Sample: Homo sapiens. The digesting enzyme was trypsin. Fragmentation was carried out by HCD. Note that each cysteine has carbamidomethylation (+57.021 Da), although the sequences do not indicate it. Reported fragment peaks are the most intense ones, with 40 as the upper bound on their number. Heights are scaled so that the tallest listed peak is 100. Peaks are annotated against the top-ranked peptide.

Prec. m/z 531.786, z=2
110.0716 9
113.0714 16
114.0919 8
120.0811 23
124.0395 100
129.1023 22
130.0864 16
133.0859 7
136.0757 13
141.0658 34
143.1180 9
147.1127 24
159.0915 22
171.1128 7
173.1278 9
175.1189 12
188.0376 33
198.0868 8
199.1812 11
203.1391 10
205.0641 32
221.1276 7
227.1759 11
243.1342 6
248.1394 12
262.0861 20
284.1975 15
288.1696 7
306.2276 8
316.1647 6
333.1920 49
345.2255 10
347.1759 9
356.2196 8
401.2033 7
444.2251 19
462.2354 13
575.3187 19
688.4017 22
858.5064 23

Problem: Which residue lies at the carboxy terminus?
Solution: K (lysine).

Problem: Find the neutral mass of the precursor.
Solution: The neutral mass is 1061.557 Da, from (m/z − 1.00728) × 2.

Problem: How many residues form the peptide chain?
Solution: 9 amino acid residues.

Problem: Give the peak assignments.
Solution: 147.11: y1 +K, 333.19: y2 +W, 462.24: y3 +E, 575.32: y4 +L, 688.40: y5 +L, 858.51: y7 +GI, 205.06: b2 +GM[+15.9949], 262.09: b3 +G, 129.10: y1-H2O, 130.09: y1-NH3, 316.16: y2-NH3, 444.23: y3-H2O, 141.07: b2-CH4SO, 198.09: b3-CH4SO, 284.20: GIL internal, 356.22: LLE internal, 159.09: Imm-W

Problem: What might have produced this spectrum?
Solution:
1) GM[+15.9949]GILLEWK (confidence 99%)

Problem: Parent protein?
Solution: 2-hydroxyacylsphingosine 1-beta-galactosyltransferase (UGT8, Q16880), residues 394 to 402.

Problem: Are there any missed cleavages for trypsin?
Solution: Count: 0.